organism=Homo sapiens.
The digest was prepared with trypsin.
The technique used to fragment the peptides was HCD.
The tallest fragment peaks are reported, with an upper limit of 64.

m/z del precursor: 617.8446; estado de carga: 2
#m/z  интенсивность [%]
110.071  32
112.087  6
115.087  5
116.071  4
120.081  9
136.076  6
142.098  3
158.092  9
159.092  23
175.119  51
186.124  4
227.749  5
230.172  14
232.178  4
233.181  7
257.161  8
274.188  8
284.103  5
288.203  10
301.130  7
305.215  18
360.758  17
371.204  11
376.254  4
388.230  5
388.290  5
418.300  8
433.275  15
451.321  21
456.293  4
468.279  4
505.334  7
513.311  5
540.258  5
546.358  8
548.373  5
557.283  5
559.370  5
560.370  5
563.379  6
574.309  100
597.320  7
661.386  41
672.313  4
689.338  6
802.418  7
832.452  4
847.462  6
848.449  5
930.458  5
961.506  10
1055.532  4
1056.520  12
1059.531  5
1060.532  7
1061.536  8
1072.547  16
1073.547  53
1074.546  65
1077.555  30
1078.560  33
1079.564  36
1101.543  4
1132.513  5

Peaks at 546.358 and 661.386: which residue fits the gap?
Gap 115.028: aspartate (D), residue mass 115.027.

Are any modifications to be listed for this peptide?
Yes; a TMTpro tag on the N-terminus.

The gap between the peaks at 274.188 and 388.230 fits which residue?
Between the peaks lies a gap of 114.042, matching asparagine (N), for which the residue mass is 114.043.

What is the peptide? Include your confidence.
[TMTpro]-QLDWNVR
Confidence: fairly high, 90%

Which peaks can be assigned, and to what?
immonium R-NH3 112.087, y(1)-NH3 158.092, immonium W 159.092, y(1) 175.119, y(2)-NH3 257.161, y(2) 274.188, cleaved tag 305.215, y(3)-NH3 371.204, y(3) 388.230, b(1) 433.275, b(2) 546.358, y(4)-NH3 557.283, y(4) 574.309, b(3) 661.386, y(5)-NH3 672.313, y(5) 689.338, y(6) 802.418, b(4) 847.462, b(5) 961.506